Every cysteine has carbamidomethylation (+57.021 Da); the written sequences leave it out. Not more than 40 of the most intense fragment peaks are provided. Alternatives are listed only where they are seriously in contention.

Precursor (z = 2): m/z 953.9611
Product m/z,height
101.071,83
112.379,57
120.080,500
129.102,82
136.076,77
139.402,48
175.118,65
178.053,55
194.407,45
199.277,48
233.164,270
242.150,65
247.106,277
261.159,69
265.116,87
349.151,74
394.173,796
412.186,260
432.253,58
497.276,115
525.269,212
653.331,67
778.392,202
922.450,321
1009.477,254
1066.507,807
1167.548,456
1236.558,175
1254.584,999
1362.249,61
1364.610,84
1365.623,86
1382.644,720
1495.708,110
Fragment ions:
ion	m/z
y(1)	175.118
y(4)	432.253
y(8)	778.392
y(10)	922.450
y(11)	1009.477
y(12)	1066.507
y(13)	1167.548
y(14)	1254.584
y(15)	1382.644
y(16)	1495.708
b(2)	265.116
b(3)	412.186
b(4)	525.269
b(5)	653.331
y(14)-H2O	1236.558
y(15)-H2O	1364.610
y(15)-NH3	1365.623
b(2)-H2O	247.106
b(3)-H2O	394.173
a(4)	497.276
int. FI-CO	233.164
int. IQ	242.150
int. FI	261.159
immonium Q	101.071
immonium F	120.080
immonium Y	136.076
Sequence: YTFIQSTGSGSGSTTGSLR
How sure: high
Formula: C80H127N23O31
Calculated monoisotopic mass: 1905.9068 Da
Matched intensity: 94%
Backbone bonds with an ion: 11 of 18
Order not fixed by the main ion series: Y1-T2, G10-S11, G12-T15, G16-L18

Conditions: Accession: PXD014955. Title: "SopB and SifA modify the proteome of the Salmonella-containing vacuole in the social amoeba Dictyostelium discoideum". The study covers Dictyostelium discoideum and Salmonella enterica subsp. enterica serovar Typhimurium str. 14028S. Digestion protease: trypsin. Spectra were recorded on Q Exactive using HCD fragmentation.